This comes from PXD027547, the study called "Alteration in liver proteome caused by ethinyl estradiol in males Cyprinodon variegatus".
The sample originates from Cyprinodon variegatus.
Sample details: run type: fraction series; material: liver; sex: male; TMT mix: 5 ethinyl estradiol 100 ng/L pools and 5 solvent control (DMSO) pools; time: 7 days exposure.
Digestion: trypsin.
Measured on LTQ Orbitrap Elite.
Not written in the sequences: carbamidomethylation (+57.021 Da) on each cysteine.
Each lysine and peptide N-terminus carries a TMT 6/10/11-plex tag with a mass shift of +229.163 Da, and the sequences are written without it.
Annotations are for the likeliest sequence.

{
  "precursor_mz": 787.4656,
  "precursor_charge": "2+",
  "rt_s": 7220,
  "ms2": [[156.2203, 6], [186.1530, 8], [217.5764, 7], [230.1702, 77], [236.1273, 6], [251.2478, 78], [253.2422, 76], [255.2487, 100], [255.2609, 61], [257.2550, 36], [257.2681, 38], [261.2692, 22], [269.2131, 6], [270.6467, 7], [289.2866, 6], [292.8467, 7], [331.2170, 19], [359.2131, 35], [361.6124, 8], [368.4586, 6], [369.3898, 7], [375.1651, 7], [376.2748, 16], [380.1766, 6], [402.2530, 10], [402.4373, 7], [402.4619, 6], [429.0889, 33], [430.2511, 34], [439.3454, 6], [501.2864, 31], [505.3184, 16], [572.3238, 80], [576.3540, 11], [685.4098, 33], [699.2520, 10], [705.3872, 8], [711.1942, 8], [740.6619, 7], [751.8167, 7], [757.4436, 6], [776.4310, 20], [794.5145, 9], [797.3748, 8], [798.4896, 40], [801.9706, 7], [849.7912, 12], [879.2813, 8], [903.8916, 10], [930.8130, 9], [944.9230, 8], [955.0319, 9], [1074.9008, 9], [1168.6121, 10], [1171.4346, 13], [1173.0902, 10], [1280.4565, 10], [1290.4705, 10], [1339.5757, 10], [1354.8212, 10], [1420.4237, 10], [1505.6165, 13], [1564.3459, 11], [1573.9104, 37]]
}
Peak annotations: b4 (572.3238), cleaved tag (230.1702), b6 (798.4896), p (1573.9104), b1 (359.2131), b2 (430.2511), b5 (685.4098), b3 (501.2864), y5 (776.4310), a1 (331.2170), y2 (505.3184), y1 (376.2748), y3 (576.3540), a2 (402.2530), y4 (705.3872)
Rank 1: EAAALIAEAEK - confident
Mods: only the fixed ones
Calculated monoisotopic mass: 1572.9129 Da
Mass error: +2.4 ppm
Organism: Cyprinodon variegatus
Measured neutral mass: 1572.917 Da
Residues the ladder does not order: none